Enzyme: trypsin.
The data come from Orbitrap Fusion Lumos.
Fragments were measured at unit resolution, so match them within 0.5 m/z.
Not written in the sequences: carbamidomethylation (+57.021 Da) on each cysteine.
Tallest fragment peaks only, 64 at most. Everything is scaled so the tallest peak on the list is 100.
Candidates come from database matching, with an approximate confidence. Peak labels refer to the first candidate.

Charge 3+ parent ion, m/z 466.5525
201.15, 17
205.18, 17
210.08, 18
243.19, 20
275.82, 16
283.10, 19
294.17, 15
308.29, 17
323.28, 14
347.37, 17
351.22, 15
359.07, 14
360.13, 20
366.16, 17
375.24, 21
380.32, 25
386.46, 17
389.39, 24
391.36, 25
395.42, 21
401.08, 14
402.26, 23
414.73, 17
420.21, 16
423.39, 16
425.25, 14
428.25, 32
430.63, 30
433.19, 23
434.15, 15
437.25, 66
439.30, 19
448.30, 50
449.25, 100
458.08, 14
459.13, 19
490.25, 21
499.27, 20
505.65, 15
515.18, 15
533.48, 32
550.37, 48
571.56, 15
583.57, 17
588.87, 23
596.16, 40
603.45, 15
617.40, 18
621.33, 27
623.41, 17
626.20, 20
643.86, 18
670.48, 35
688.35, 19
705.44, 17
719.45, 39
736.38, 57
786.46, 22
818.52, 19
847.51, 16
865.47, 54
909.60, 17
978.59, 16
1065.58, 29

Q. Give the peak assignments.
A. 437.25 (y4) | 736.38 (y7) | 865.47 (y8) | 550.37 (y5) | 533.48 (y10++) | 1065.58 (y10) | 621.33 (y6) | 380.32 (y3) | 389.39 (b7++) | 402.26 (b4-H2O) | 433.19 (y8++) | 626.20 (y12++) | 243.19 (y2) | 205.18 (b2) | 275.82 (y5++) | 978.59 (y9) | 420.21 (b4)

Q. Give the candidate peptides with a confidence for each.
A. FGQSLEDALGHSH, 0.99

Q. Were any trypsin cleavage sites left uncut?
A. Missed sites: 0.

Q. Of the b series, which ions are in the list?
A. b2, b4 and b7.

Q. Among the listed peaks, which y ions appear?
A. y2, y3, y4, y5, y6, y7, y8, y9, y10 and y12.